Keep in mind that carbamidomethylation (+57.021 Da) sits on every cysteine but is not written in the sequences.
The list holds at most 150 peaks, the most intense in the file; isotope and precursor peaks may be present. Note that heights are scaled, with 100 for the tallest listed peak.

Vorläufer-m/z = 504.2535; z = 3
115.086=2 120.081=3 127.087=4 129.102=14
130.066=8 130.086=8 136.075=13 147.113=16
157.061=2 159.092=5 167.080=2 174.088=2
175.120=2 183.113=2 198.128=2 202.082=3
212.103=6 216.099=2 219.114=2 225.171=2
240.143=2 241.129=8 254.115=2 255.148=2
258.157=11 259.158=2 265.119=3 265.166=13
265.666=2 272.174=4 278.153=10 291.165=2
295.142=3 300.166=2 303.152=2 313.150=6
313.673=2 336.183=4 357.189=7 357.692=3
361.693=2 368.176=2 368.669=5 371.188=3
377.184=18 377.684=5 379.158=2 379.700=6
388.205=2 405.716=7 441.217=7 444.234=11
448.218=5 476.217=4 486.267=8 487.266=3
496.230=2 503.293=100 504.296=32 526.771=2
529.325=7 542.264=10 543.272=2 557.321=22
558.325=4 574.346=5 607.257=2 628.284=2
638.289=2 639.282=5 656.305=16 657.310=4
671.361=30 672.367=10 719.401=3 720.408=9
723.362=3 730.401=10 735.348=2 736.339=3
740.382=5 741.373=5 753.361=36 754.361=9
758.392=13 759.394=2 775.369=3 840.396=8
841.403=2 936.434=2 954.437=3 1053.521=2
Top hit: TRWLNSPNTYMK - 0.99
Modified residues: none
Calculated mass: 1509.7398 Da
Error: -0.8 ppm
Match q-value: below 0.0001
Explained peaks: 147.113: y1+ +K | 278.153: y2+ +M | 441.217: y3+ +Y | 542.264: y4+ +T | 656.305: y5+ +N | 753.361: y6+ +P | 377.184: y6++ | 840.396: y7+ +S | 954.437: y8+ +N | 258.157: b2+ +TR | 444.234: b3+ +W | 557.321: b4+ +L | 671.361: b5+ +N | 336.183: b5++ | 758.392: b6+ +S | 379.700: b6++ | 129.102: y1-H2O+ | 130.086: y1-NH3+ | 638.289: y5-H2O+ | 639.282: y5-NH3+ | 735.348: y6-H2O+ | 736.339: y6-NH3+ | 368.176: y6-H2O++ | 368.669: y6-NH3++ | 936.434: y8-H2O+ | 240.143: b2-H2O+ | 241.129: b2-NH3+ | 740.382: b6-H2O+ | 741.373: b6-NH3+ | 371.188: b6-NH3++ | 1053.521: b9-NH3+ | 526.771: b9-H2O++ | 529.325: a4+ | 730.401: a6+ | 174.088: internal NS-CO | 202.082: internal NS | 212.103: internal PN | 216.099: internal NT | 265.119: internal TY | 295.142: internal PNT-H2O | 313.150: internal PNT | 379.158: internal NTY | 476.217: internal PNTY | 607.257: internal PNTYM | 136.075: immonium Y | 159.092: immonium W | 259.158: b2+ iso1 | 377.684: y6++ iso1 | 543.272: y4+ iso1 | 558.325: b4+ iso1 | 657.310: y5+ iso1 | 672.367: b5+ iso1 | 754.361: y6+ iso1 | 759.394: b6+ iso1 | 841.403: y7+ iso1

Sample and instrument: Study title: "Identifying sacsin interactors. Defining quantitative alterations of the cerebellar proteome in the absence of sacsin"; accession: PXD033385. Species listed for the study: Homo sapiens and Mus musculus. The study asks what sacsin, the protein lost in the neurodegenerative ataxia ARSACS, does in neurons. Endogenous sacsin was immunoprecipitated from SH-SY5Y cells differentiated into neurons, with SACS knockout cells as the negative control, to find its interactors. Label-free proteomics compared cerebella of 5-month-old Sacs knockout and wild-type mice (3 each, each injected twice). enzyme=trypsin. Which fragmentation method? HCD.